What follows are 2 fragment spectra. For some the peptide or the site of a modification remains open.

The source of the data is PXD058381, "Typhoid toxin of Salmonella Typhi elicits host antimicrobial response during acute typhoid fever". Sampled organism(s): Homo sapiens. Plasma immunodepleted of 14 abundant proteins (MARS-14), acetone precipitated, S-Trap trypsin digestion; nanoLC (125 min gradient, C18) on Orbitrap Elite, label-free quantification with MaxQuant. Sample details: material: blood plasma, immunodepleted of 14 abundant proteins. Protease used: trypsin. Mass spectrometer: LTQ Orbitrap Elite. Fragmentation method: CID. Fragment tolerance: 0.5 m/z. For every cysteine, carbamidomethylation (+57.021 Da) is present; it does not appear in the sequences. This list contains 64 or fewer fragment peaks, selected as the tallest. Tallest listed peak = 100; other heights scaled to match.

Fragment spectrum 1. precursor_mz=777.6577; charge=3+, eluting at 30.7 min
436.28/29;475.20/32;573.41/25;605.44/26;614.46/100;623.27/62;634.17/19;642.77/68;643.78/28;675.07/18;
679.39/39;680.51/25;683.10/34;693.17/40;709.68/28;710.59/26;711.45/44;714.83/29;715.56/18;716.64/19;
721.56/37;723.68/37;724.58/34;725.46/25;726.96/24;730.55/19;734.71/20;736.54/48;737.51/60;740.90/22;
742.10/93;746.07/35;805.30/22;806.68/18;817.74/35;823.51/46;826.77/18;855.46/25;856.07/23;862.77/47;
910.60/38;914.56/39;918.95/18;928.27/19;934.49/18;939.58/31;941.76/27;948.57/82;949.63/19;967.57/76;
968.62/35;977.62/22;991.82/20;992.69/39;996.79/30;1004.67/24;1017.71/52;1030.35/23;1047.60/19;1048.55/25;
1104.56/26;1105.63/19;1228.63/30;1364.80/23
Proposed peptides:
  HGSGSGQSSSYS[-18.0106]PYGSGSGWSSSR [10%]
  HGSGSGQSS[-18.0106]SYSPYGSGSGWSSSR [10%]
  HGSGSGQSSS[-18.0106]YSPYGSGSGWSSSR [10%]
The peaks do not settle the modification site.
Peak annotations, taking the likeliest candidate:
y4 436.28
y5-NH3 or y12-H2O++ 605.44
y12++ 614.46
y6 679.39
b14++ 683.10
b15++ 711.45
y14++ 730.55
y16++ 817.74
y8 823.51
b19++ or b10-NH3 855.46
y9 910.60
b20++ 948.57
y10 967.57
y10 13C 968.62
y20++ 996.79
b12 1104.56
b12 13C 1105.63
b14 1364.80

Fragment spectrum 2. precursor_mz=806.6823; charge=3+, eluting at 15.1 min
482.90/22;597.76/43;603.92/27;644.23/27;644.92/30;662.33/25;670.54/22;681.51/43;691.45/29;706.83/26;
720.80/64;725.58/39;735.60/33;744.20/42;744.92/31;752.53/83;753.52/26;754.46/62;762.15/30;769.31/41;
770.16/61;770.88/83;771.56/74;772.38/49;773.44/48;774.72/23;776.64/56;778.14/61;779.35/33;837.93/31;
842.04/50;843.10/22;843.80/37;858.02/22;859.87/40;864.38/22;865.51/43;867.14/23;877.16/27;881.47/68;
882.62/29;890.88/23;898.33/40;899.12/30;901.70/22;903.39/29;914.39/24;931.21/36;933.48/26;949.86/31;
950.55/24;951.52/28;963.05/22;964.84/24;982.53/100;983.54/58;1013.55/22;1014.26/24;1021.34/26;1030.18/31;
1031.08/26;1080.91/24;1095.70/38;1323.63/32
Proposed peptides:
  [+27.9949]-ETTCSKESNEELTESCETKK [85%]
Modifications: formylation on the N-terminus; Precursor mass error: +1.7 ppm; Bonds covered: 10 of 19; Taxon: Homo sapiens
Peak annotations:
b10++ 597.76
y10-H2O++ 603.92
b11++ 662.33
y18+++ 720.80
y6 752.53
y6 13C 753.52
b13++ 769.31
y13++ 778.14
b7 864.38
y7 881.47
y7 13C 882.62
b8-H2O 933.48
y16++ 949.86
b8 951.52
y8 982.53
y8 13C 983.54
y17++ 1030.18
y18++ 1080.91
y9 1095.70
b11 1323.63